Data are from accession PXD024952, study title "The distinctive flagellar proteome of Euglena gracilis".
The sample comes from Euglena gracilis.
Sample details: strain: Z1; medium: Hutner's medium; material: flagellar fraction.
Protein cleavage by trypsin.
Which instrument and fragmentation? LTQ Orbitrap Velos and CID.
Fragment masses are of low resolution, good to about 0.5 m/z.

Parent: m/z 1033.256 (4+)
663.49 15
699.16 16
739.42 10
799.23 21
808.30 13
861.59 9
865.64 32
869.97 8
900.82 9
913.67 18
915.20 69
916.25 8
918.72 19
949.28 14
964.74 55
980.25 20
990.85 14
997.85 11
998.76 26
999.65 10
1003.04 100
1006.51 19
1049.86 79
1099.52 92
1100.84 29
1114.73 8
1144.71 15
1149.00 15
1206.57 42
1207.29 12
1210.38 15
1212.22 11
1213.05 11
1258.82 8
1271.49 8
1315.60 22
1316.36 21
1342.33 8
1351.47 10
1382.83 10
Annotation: 918.72 [y8], 739.42 [y13++], 869.97 [y15++], 913.67 [y16++], 949.28 [y17++], 1006.51 [y18++], 1049.86 [y19++], 1099.52 [y20++], 1149.00 [y21++], 1206.57 [y22++], 1271.49 [y23++], 1315.60 [y24++], 1210.38 [y32+++]
Candidate sequences: {"TIVMGVNH(+57.02)TEYQASMDVVSNASC(+57.02)TTNC(+57.02)LAPLVHVLLK": "long shot", "TIVMGVNHTE(+57.02)YQASMDVVSNASC(+57.02)TTNC(+57.02)LAPLVHVLLK": "long shot", "TIVMGVNHTEYQASMD(+57.02)VVSNASC(+57.02)TTNC(+57.02)LAPLVHVLLK": "long shot", "TIVM(+57.02)GVNHTEYQASMDVVSNASC(+57.02)TTNC(+57.02)LAPLVHVLLK": "long shot"}